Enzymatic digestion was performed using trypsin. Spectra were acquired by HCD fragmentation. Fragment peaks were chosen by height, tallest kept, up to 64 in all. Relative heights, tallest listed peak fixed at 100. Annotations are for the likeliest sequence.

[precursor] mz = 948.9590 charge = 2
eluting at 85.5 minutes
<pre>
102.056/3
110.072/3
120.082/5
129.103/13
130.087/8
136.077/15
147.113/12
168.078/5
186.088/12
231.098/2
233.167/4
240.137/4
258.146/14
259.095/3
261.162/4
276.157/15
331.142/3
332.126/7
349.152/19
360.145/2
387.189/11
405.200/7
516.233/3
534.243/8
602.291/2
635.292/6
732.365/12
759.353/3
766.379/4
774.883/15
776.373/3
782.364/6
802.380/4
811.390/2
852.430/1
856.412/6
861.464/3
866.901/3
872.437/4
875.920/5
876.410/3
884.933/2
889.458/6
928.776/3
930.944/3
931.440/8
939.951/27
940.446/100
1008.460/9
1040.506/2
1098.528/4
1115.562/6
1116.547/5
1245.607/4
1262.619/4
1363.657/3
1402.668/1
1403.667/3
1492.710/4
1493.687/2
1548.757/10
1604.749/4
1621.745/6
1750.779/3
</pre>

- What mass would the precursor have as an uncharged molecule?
  Take the m/z, subtract 1.00728, multiply what remains by 2, and you get 1895.903 Da.

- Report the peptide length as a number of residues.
  Length: 16 residues.

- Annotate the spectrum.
  y1 +K = 147.11, y2 +E = 276.16, y3 +E = 405.20, y4 +E = 534.24, y5 +T = 635.29, y6 +F = 782.36, y8 +PE = 1008.46, y13 = 1548.76, y13^2+ = 774.88, y14^2+ +Y = 856.41, y15^2+ +G = 884.93, b2 +QG = 186.09, b3 +Y = 349.15, b7 = 776.37, b8 +L = 889.46, b10 +PE = 1115.56, b11 +F = 1262.62, b12 +T = 1363.66, b13 +E = 1492.71, b14 +E = 1621.75, b14^2+ = 811.39, b15 +E = 1750.78, y1-18 = 129.10, y1-17 = 130.09, y2-18 = 258.15, y3-18 = 387.19, y4-18 = 516.23, y13-17^2+ = 766.38, y15-18^2+ = 875.92, y15-17^2+ = 876.41, b2-18 = 168.08, b3-18 = 331.14, b3-17 = 332.13, b7-17 = 759.35, b8-17 = 872.44, b10-17 = 1098.53, b11-17 = 1245.61, b14-17 = 1604.75, b14-18^2+ = 802.38, b15-18^2+ = 866.90, a8 = 861.46, precursor-18^2+ = 939.95, precursor-17^2+ = 940.45, int. TE = 231.10, int. EE = 259.10, int. TEE = 360.15, E immonium = 102.06, F immonium = 120.08, Y immonium = 136.08

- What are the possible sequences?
  QGYPSSRLPEFTEEEK (confidence 0.99)

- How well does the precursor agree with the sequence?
  Calculation gives m/z 948.9523, hence an error of +7.0 ppm.